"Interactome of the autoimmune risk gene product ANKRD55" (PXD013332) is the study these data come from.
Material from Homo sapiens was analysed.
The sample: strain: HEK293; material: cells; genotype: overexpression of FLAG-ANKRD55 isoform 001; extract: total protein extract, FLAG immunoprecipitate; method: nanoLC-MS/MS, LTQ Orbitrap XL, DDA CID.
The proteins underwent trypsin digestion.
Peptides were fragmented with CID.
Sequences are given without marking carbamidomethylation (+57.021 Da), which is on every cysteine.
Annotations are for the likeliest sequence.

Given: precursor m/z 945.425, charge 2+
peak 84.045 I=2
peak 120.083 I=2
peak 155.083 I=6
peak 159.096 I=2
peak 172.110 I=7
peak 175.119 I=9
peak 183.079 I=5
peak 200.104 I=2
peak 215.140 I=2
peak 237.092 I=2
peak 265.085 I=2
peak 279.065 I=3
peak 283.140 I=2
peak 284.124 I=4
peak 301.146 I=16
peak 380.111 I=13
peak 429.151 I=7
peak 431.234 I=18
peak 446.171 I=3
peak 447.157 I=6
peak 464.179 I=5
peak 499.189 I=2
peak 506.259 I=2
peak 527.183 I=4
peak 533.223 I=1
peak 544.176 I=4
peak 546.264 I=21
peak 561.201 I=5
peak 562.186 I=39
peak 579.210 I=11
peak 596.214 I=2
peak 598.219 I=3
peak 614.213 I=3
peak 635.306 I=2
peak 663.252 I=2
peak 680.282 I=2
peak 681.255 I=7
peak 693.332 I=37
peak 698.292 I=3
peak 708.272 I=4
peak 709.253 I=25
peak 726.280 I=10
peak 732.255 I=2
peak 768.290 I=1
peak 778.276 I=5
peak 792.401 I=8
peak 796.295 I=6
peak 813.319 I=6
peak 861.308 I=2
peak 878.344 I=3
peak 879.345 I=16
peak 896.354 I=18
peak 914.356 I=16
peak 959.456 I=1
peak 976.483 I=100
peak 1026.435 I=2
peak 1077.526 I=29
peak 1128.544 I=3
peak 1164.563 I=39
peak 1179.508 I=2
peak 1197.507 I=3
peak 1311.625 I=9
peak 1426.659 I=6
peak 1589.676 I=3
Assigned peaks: 175.119 y1 +R | 431.234 y3 +QQ | 546.264 y4 +D | 693.332 y5 +F | 792.401 y6 +V | 976.483 y8 +PS | 1077.526 y9 +T | 1164.563 y10 +S | 1311.625 y11 +F | 1426.659 y12 +D | 1589.676 y13 +M[Dioxidation] | 200.104 b2 +QA | 301.146 b3 +T | 464.179 b4 +M[Dioxidation] | 579.210 b5 +D | 726.280 b6 +F | 813.319 b7 +S | 914.356 b8 +T | 1197.507 b11 +PSV | 959.456 y8-NH3 | 183.079 b2-NH3 | 283.140 b3-H2O | 284.124 b3-NH3 | 446.171 b4-H2O | 447.157 b4-NH3 | 561.201 b5-H2O | 562.186 b5-NH3 | 708.272 b6-H2O | 709.253 b6-NH3 | 796.295 b7-NH3 | 896.354 b8-H2O | 1179.508 b11-H2O | 172.110 a2 | 237.092 internal-TM[Dioxidation]-CO | 265.085 internal-TM[Dioxidation] | 279.065 internal-M[Dioxidation]D | 380.111 internal-TM[Dioxidation]D | 527.183 internal-TM[Dioxidation]DF | 84.045 imm. Q-NH3 | 120.083 imm. F
Sequences that fit: {"QATM[Dioxidation]DFSTPSVFDQQR": "strong, 90%"}
Elemental formula: C79H120N22O30S; Calculated mass: 1888.8261 Da; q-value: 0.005